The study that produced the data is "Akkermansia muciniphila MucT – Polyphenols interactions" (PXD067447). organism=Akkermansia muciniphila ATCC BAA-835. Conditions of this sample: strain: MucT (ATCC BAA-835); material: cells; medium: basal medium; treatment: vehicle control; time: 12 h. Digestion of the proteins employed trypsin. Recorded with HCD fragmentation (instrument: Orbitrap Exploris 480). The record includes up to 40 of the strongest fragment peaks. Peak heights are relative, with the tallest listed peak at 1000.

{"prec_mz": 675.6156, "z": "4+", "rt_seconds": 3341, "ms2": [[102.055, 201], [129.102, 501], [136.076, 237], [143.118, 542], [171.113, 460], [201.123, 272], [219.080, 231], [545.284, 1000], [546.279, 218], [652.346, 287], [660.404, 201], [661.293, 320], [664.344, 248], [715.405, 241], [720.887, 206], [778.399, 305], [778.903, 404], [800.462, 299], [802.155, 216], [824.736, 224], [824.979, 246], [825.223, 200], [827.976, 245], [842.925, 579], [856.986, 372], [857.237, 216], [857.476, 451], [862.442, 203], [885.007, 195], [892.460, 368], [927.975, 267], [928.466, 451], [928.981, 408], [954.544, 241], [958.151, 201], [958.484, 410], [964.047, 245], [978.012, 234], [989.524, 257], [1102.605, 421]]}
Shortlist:
1. ISECIDINVNGLLNVLEEASAAGVKK	60%
2. another sequence or form	40%
Observed mass: 2698.433 Da
Explained peaks: E immonium (102.055) | y1-H2O (129.102) | b2 (201.123) | y7 (660.404) | b6 (661.293) | y17²⁺ (856.986) | y19-H2O²⁺ (954.544) | y10 (989.524) | y11 (1102.605)